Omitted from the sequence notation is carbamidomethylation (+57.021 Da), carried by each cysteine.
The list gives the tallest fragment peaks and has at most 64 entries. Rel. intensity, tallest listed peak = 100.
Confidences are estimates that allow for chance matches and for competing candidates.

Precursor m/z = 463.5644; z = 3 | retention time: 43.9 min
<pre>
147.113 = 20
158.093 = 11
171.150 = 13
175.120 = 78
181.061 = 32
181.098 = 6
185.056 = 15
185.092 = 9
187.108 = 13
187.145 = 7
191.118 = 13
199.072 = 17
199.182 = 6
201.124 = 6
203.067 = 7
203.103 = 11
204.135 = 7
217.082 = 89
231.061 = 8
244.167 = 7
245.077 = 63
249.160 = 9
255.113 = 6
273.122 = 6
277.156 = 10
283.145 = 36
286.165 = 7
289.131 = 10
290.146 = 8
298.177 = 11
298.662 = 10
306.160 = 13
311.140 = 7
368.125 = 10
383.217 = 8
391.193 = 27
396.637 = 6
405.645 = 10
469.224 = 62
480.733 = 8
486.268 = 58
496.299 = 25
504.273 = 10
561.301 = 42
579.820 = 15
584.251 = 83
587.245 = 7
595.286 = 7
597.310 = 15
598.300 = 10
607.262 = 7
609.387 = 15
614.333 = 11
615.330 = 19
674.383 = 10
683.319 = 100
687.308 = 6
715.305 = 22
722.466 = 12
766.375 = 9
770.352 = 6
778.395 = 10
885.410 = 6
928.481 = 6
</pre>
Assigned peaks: 175.12 y1 | 391.19 y3 | 504.27 y4 | 561.30 y5 | 674.38 y6 | 579.82 y10 2+ | 231.06 b2 | 587.25 b5 | 715.31 b6 | 885.41 b8 | 158.09 y1-NH3 | 486.27 y4-H2O | 203.07 a2 | 687.31 a6
Interpretation: DDAREQLGISER
Confidence: 0.99
Elemental formula: C55H93N19O23 | Share of listed intensity explained: 25% | Bonds covered: 7 of 11 | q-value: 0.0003 | Observed mass: 1387.671 Da | Stretches of unproven order: A3-E5, S10-E11
Likely co-fragmented peptide: TTIIIAHR, charge 2, m/z 462.79; its peaks: 203.10 b2 | 383.22 y3 | 496.30 y4 | 609.39 y5 | 722.47 y6

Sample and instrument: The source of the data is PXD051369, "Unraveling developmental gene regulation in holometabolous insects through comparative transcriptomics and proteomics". The origin of the sample is Bombyx mori. Conditions of this sample: material: whole animal; time: pupa, day 3 post-pupation; stage: pupa. Cleavage enzyme: trypsin. Acquisition: HCD on Orbitrap Exploris 480.